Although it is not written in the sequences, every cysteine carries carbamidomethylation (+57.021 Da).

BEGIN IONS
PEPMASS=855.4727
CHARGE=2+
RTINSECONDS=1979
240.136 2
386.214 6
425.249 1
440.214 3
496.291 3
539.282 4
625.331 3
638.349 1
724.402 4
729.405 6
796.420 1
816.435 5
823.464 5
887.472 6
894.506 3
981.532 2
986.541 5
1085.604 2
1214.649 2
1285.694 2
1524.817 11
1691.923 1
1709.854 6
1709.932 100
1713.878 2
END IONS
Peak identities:
- 386.214: y3+ +PNR
- 729.405: y6+ +PFV
- 816.435: y7+ +S
- 887.472: y8+ +A
- 986.541: y9+ +V
- 1085.604: y10+ +V
- 1214.649: y11+ +E
- 1285.694: y12+ +A
- 1524.817: y15+ +PAA
- 425.249: b5+
- 496.291: b6+ +A
- 625.331: b7+ +E
- 724.402: b8+ +V
- 823.464: b9+ +V
- 894.506: b10+ +A
- 981.532: b11+ +S
- 1709.932: precursor+
- 240.136: int(PAA)
- 440.214: int(PAAAE)
- 539.282: int(PAAAEV)
Match: GKPAAAEVVASPFVPNR
Probability correct: 0.99
Not ruled out: -
Mods: none; Formula: C77H124N22O22; Calculated monoisotopic mass: 1708.9261 Da; Bonds covered: 9 of 16; Species: Caulobacter vibrioides; Residues the ladder does not order: G1-K2, P3-A5, P12-V14, P15-R17

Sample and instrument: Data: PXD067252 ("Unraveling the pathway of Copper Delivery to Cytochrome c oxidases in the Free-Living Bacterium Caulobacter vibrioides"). The biological material was derived from Caulobacter vibrioides NA1000. Sample details: strain: NA1000; material: whole cells. The protease here was trypsin. The peptides were measured on timsTOF Pro.